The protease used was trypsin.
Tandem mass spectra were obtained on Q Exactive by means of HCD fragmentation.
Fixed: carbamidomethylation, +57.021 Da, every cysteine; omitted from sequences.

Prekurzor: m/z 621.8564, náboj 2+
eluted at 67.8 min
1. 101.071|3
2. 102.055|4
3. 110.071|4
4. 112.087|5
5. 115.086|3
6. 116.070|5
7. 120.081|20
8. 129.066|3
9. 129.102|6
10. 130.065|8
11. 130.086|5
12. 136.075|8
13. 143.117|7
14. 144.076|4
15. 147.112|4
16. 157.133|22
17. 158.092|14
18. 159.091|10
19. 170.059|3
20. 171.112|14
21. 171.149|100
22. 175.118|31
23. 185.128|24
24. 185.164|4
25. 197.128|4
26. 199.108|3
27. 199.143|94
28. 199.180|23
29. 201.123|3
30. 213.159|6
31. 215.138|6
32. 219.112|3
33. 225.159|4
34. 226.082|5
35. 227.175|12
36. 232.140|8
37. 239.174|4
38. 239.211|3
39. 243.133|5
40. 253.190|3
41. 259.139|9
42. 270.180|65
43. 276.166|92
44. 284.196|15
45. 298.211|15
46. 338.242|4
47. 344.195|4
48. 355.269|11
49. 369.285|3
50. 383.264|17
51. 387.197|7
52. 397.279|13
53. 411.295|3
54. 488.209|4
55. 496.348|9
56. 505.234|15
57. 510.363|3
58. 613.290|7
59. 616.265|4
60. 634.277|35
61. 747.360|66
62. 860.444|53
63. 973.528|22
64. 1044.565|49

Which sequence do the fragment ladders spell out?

The precursor at m/z 621.8564 with charge 2+ has a neutral mass of 1241.698 Da.

y fragments, read from the C-terminus, starting with one water and one proton (19.018):
y1 175.118: +156.100 = R
y2 276.166: +101.048 = T
y4 505.234: +229.068 = tentatively D + N, order unknown
y5 634.277: +129.043 = E
y6 747.360: +113.083 = L/I
y7 860.444: +113.084 = L/I
y8 973.528: +113.084 = L/I
y9 1044.565: +71.037 = A
Remainder from the last y ion to MH+: 198.14 = a gap consistent with V + V

From a start of one proton (1.007), the b ions read from the N-terminal end:
b2 199.143: +198.136 = a gap consistent with V + V
b3 270.180: +71.037 = A
b4 383.264: +113.084 = L/I
b5 496.348: +113.084 = L/I

Sequence with mass gaps: [198.136]ALLLE[229.068]TR. L stands for leucine or isoleucine, which have the same mass.

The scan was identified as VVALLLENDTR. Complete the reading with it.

198.136 Da is VV, whose residues add up to 198.137.
229.068 Da is ND, whose residues add up to 229.070.
Calculated mass 1241.698 Da; observed 1241.698 Da.

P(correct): 0.99
Interpreted peaks:
175.118: y1
276.166: y2
505.234: y4
634.277: y5
747.360: y6
860.444: y7
973.528: y8
1044.565: y9
199.143: b2
270.180: b3
383.264: b4
496.348: b5
158.092: y1-17
259.139: y2-17
488.209: y4-17
616.265: y5-18
171.149: a2
355.269: a4
143.117: internal VA-28
157.133: internal AL-28
171.112: internal VA
185.128: internal AL
199.180: internal LL-28
215.138: internal LE-28
227.175: internal LL
243.133: internal LE
284.196: internal VAL
298.211: internal ALL
397.279: internal VALL
411.295: internal ALLL
102.055: E immonium
112.087: R-17 immonium